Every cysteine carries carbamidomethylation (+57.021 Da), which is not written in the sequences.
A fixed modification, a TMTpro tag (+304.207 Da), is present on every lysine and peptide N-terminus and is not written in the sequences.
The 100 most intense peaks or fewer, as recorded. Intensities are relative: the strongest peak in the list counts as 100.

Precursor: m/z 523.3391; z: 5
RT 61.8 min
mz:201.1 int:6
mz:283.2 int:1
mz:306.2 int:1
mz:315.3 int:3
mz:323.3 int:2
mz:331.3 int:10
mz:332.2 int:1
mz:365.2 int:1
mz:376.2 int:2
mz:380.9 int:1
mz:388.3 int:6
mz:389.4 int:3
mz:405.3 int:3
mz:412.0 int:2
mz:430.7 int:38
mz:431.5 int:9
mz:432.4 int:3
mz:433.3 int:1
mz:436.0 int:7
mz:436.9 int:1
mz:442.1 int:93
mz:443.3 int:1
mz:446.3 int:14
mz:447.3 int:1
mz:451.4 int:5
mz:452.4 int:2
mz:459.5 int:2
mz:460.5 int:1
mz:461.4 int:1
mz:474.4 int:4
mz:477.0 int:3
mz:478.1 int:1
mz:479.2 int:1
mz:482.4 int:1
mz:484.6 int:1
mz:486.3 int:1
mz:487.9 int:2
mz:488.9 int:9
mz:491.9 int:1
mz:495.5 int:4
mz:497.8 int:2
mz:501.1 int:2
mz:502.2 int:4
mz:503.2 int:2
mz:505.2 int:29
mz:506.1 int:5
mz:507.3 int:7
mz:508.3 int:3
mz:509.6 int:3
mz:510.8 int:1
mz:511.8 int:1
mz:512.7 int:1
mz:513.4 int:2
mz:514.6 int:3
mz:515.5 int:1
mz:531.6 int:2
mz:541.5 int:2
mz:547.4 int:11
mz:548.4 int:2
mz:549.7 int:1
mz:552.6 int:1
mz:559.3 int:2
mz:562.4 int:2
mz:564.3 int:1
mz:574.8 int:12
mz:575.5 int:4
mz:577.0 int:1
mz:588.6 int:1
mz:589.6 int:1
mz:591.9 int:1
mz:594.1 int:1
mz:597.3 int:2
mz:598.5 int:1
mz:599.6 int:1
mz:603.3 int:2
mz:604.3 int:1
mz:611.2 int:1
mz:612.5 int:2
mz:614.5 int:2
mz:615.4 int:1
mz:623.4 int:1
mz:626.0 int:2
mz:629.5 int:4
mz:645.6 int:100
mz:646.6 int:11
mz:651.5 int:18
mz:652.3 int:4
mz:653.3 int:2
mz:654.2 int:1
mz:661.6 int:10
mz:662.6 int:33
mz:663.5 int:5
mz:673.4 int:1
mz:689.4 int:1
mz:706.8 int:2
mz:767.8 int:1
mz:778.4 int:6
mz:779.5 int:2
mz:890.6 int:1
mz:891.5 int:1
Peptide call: AWTDIKPVKPIK
Confidence in the match: almost certain
Chemical formula: C99[13C]28H210N20[15N]8O28
Monoisotopic mass: 2611.6572 Da
Precursor error: +0.7 ppm
Share of listed intensity explained: 42%
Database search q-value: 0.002
Source protein: Microtubule-associated protein 6 (MAP6, Q96JE9)
Protein positions: 307-318
Ion assignments:
ion	m/z
y1	451.4
y3	661.6
y3++	331.3
y6++	645.6
y6+++	430.7
y7+++	574.8
b1	376.2
b4	778.4
b5++	446.3
b6++	662.6
y2-NH3 or y4++	547.4
y1 isotope	452.4
b4 isotope	779.5

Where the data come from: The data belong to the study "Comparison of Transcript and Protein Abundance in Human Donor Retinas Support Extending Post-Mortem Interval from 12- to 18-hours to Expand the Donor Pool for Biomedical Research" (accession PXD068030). Sample organism: Homo sapiens. Sample conditions: material: retina (macular punch inferior to fovea); mixed in multiplex: post-mortem interval 12 h and 18 h, 7 donors; fraction: high pH fraction 40% acetonitrile. Digestion protease: trypsin. Which instrument and fragmentation? Orbitrap Eclipse and CID. MS2 resolution: low (0.5 m/z tolerance).